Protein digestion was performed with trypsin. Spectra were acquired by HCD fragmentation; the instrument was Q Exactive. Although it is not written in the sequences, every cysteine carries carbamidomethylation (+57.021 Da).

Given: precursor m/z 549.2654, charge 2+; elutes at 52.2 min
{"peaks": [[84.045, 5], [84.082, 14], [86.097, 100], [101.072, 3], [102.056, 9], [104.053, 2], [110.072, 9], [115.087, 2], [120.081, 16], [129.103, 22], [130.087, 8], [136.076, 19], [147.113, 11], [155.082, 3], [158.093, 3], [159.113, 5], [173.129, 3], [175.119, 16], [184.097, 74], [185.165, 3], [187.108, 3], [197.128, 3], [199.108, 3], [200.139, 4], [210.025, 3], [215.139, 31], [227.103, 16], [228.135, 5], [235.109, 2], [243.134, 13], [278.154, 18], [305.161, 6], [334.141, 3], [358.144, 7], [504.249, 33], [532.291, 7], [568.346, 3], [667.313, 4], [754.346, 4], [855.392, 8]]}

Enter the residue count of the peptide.
Number of residues: 9.

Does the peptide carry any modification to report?
None.

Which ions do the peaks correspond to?
84.045: E-H2O immonium | 84.082: K-NH3 immonium | 86.097: L/I immonium | 102.056: E immonium | 104.053: M immonium | 129.103: y1-H2O | 130.087: y1-NH3 | 136.076: Y immonium | 147.113: y1 | 199.108: PE-CO internal | 215.139: a2 | 227.103: PE internal | 243.134: b2 | 278.154: y2 | 358.144: PEM internal | 504.249: y4 | 667.313: y5 | 754.346: y6 | 855.392: y7

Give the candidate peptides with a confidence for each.
1. IETSYPEMK, probability 0.99

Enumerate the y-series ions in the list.
y1, y2, y4, y5, y6 and y7.

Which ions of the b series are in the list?
b2.

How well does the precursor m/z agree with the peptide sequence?
Computed m/z 549.2628, giving +4.7 ppm error.

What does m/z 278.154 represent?
The signal at m/z 278.154 corresponds to y2, namely the last 2 residues (MK), charge 1+.